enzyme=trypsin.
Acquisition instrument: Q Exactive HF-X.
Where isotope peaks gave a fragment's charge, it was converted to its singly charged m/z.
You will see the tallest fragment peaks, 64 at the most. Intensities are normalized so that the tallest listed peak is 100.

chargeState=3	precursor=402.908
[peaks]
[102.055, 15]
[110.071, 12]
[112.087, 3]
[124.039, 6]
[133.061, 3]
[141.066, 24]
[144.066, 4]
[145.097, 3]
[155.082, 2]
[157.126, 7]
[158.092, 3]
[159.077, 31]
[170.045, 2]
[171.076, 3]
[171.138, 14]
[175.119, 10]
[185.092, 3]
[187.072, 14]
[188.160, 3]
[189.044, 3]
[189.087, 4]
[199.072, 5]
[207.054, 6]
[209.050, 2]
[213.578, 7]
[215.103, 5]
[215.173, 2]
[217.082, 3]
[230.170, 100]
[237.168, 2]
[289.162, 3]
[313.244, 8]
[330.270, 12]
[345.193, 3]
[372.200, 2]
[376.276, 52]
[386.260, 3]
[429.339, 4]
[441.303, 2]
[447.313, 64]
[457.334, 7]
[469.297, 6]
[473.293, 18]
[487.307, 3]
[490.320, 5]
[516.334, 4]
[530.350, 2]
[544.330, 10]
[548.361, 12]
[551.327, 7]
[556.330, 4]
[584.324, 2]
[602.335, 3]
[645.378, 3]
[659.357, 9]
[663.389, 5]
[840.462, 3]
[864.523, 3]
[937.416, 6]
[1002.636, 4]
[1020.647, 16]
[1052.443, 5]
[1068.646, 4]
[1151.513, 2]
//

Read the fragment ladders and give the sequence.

The neutral mass is 1205.702 Da for the 3+ precursor at m/z 402.908.

Start at 19.018 (water plus a proton) and follow the y series from the C-terminus:
y1 376.276: +357.258 = K(+229.16)
y2 447.313: +71.037 = A
y3 548.361: +101.048 = T
y4 663.389: +115.028 = D
y5 1020.647: +357.258 = K(+229.16)
Subtract the last y ion from the whole peptide (MH+): 186.06 = a gap consistent with W, or A + D, or E + G

We read the b series from the N-terminus, starting from a proton (1.007):
b? 187.072: +186.065 = a gap consistent with W, or A + D, or E + G
b? 544.330: +357.258 = K(+229.16)
b? 659.357: +115.027 = D
Gap between the last b ion and the whole peptide (MH+, less water): 529.34 = a gap, left open

Putting the steps together: {186.065}K(tmt)DTAK(tmt). This is not a full sequence.

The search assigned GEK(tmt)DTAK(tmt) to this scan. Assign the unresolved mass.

- GE: calculated 186.064, observed 186.065
Total: 1205.702 Da calculated, 1205.702 Da from the precursor.

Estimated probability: 99%
Marked peaks:
376.276,y1 +K(tmt)
447.313,y2 +A
548.361,y3 +T
663.389,y4 +D
1020.647,y5 +K(tmt)
187.072,b2 +GE
544.330,b3 +K(tmt)
659.357,b4 +D
530.350,y3-H2O
645.378,y4-H2O
1002.636,y5-H2O
159.077,a2
516.334,a3
584.324,EK(tmt)D-H2O internal
602.335,EK(tmt)D internal
102.055,imm(E)
230.170,cleaved tag